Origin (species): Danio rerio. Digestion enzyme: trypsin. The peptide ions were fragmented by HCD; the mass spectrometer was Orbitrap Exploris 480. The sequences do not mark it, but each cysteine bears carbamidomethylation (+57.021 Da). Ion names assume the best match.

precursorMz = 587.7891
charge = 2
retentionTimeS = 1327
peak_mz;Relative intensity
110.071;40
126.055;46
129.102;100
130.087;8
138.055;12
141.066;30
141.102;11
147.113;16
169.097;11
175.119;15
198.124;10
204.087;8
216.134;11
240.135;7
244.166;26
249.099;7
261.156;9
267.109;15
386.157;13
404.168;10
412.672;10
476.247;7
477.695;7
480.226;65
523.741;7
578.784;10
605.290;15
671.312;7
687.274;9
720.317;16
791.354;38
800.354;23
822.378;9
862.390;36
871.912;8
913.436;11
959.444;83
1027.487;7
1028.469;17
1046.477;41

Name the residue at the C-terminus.
R = arginine.

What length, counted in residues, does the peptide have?
It contains 11 residues.

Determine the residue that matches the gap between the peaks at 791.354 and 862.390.
Observed 71.036, residue mass 71.037, matched to alanine (A).

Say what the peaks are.
  141.102 int(PA-CO)
  169.097 int(PA)
  175.119 y1
  198.124 b2-H2O
  216.134 b2
  240.135 int(PAA)
  476.247 y4
  480.226 y9^2
  523.741 y10^2
  578.784 precursor-H2O^2
  605.290 y5
  720.317 y6
  791.354 y7
  862.390 y8
  959.444 y9
  1028.469 y10-H2O
  1046.477 y10

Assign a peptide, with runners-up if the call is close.
KSPAADESVDR [near certain]

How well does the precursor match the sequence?
The calculated m/z is 587.7886, so the error is +0.9 ppm.

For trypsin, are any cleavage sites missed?
1, on the C-terminal side of K1.